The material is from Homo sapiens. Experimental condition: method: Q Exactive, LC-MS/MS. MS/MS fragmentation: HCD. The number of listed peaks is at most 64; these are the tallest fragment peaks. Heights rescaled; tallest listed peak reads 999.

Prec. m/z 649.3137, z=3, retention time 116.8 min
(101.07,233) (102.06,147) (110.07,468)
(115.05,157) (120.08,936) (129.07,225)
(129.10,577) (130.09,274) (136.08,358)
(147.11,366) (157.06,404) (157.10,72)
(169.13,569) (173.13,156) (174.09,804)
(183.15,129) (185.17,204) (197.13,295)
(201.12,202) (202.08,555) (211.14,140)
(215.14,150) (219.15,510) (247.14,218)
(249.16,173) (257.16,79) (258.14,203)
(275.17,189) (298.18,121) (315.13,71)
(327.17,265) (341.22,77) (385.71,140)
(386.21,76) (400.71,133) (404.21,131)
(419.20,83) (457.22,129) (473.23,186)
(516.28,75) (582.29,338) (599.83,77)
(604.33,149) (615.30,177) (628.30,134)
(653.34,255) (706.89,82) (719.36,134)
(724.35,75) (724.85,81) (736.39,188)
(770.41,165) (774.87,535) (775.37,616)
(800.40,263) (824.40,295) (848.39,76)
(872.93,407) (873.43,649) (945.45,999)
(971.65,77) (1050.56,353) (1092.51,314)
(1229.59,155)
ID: NSPVTFAHFPEDTVEQK
Match confidence: confident, 99%
Modifications: none
Elemental formula: C87H128N22O29
Monoisotopic mass: 1944.9218 Da
Precursor error: -1.3 ppm
Taxon: Homo sapiens
Precursor neutral mass: 1944.919 Da
Ion assignments: Q immonium at 101.07, E immonium at 102.06, H immonium at 110.07, F immonium at 120.08, y1-H2O at 129.10, y1-NH3 at 130.09, y1 at 147.11, int. PV-CO at 169.13, int. VT-CO at 173.13, a2 at 174.09, int. PV at 197.13, int. VT at 201.12, b2 at 202.08, y2-H2O at 257.16, y2-NH3 at 258.14, y2 at 275.17, int. PVT at 298.18, y3-H2O at 386.21, y3 at 404.21, b8-NH3^2 at 419.20, int. TFAH at 457.22, y8^2 at 473.23, int. PVTFA at 516.28, y15^3 at 582.29, y5 at 604.33, y10^2 at 615.30, int. PVTFAH at 653.34, y6 at 719.36, y12^2 at 724.35, y12^2+i at 724.85, y13^2 at 774.87, y13^2+i at 775.37, y14^2 at 824.40, y7 at 848.39, y15^2 at 872.93, y15^2+i at 873.43, y8 at 945.45, y9 at 1092.51, y10 at 1229.59